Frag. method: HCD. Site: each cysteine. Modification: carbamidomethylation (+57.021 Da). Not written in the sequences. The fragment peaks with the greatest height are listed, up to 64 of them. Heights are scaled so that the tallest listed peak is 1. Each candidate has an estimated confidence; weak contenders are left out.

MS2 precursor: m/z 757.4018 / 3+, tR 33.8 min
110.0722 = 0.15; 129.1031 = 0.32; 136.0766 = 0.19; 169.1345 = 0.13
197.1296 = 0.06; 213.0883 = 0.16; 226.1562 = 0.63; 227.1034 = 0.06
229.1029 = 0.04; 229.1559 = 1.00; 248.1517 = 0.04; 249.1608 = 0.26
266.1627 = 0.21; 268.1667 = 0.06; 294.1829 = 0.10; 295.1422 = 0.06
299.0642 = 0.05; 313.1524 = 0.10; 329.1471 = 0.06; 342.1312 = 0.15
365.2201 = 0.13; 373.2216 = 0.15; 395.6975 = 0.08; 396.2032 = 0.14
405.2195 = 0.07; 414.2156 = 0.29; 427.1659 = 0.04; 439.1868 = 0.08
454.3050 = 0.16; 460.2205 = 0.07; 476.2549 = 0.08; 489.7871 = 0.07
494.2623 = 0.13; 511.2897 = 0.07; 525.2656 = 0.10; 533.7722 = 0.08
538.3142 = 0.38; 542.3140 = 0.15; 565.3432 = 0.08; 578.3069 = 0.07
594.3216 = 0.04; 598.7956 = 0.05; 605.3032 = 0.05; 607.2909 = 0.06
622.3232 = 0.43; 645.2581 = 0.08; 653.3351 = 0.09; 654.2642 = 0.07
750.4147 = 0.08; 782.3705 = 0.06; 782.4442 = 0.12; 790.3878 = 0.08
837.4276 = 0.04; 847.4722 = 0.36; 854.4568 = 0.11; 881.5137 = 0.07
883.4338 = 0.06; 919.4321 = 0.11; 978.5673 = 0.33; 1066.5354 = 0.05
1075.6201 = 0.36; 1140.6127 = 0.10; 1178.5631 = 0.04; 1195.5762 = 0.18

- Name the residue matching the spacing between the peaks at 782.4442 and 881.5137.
  Delta = 99.0695; match: valine (V) (residue mass 99.0684).

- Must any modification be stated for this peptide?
  No, none to report.

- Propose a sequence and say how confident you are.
  YIHKPTNPDEPPVAEQPKPL
Match probability: 0.99

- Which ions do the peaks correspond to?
  110.0722 is Imm-H; 136.0766 is Imm-Y; 169.1345 is internal PV-CO; 197.1296 is internal PV; 213.0883 is internal PD; 226.1562 is internal KP; 227.1034 is internal EP; 229.1559 is y2; 249.1608 is a2; 266.1627 is internal HK; 268.1667 is internal PVA; 294.1829 is internal PPV; 295.1422 is internal PTN-H2O; 313.1524 is internal PTN; 329.1471 is internal AEQ; 342.1312 is internal PDE; 365.2201 is internal PPVA; 396.2032 is b3-H2O; 414.2156 is b3; 439.1868 is internal PDEP; 454.3050 is y4; 476.2549 is b8^2; 489.7871 is y9^2; 494.2623 is internal PPVAE; 525.2656 is internal PVAEQ; 533.7722 is b9^2; 538.3142 is y10^2; 542.3140 is b4; 565.3432 is y5-NH3; 594.3216 is y11-NH3^2; 622.3232 is internal PPVAEQ; 782.4442 is y7; 837.4276 is b7-NH3; 854.4568 is b7; 881.5137 is y8; 978.5673 is y9; 1066.5354 is b9; 1075.6201 is y10; 1178.5631 is b10-NH3; 1195.5762 is b10

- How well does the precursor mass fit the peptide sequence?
  Calculated m/z 757.3987 implies an error of +4.1 ppm.

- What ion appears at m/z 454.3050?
  That peak, m/z 454.3050, is y4: the last 4 residues (PKPL), charge 1+.